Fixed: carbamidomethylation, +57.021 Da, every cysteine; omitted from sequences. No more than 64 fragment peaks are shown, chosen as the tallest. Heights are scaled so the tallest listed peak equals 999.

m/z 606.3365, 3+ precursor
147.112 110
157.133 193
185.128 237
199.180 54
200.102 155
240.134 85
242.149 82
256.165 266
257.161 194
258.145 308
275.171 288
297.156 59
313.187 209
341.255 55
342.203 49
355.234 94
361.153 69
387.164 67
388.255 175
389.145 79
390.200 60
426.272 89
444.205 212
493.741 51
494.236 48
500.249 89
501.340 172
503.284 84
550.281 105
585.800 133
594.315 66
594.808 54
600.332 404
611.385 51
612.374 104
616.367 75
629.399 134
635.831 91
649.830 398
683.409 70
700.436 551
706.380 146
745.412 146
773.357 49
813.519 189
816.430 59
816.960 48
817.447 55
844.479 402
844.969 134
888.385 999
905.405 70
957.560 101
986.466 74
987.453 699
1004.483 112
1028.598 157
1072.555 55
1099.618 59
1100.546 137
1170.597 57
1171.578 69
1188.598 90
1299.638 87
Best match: QGGYLRDDVIAQLIQK
Match confidence: 99%
PTMs: none
Molecular formula: C80H133N23O25
Calculated mass: 1815.9843 Da
Backbone bonds with an ion: 9 of 15
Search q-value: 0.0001
From protein: Nucleolar protein 9 (NOP9, P47077)
Organism: Saccharomyces cerevisiae
Measured neutral mass: 1815.988 Da
Order not fixed by the main ion series: G2-D8
What each peak is:
147.11 y1+
157.13 int IA-CO
185.13 int IA
200.10 int AQ
242.15 int QL
257.16 y2-H2O+
258.15 y2-NH3+
275.17 y2+
313.19 int IAQ
342.20 y6-NH3++
355.23 int QLI
387.16 int RDD
388.26 y3+
389.15 b4-NH3+
426.27 int IAQL
444.21 b8-H2O++
493.74 b9-H2O++
494.24 b9-NH3++
500.25 int LRDD
501.34 y4+
550.28 b10-H2O++
585.80 b11-H2O++
594.81 b11++
600.33 precursor-H2O+++
612.37 y5-NH3+
629.40 y5+
649.83 b12-H2O++
683.41 y6-NH3+
700.44 y6+
773.36 b7-NH3+
813.52 y7+
844.97 y15++
888.39 b8-NH3+
905.41 b8+
986.47 b9-H2O+
987.45 b9-NH3+
1004.48 b9+
1100.55 b10-NH3+
1170.60 b11-H2O+
1171.58 b11-NH3+
1188.60 b11+
1299.64 b12-NH3+

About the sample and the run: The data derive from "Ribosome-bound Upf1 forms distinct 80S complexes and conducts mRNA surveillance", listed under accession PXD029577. The specimen is from Saccharomyces cerevisiae. Sample details: method: Orbitrap Fusion Lumos, C-terminal FLAG tag dataset. Digestion of the proteins employed trypsin.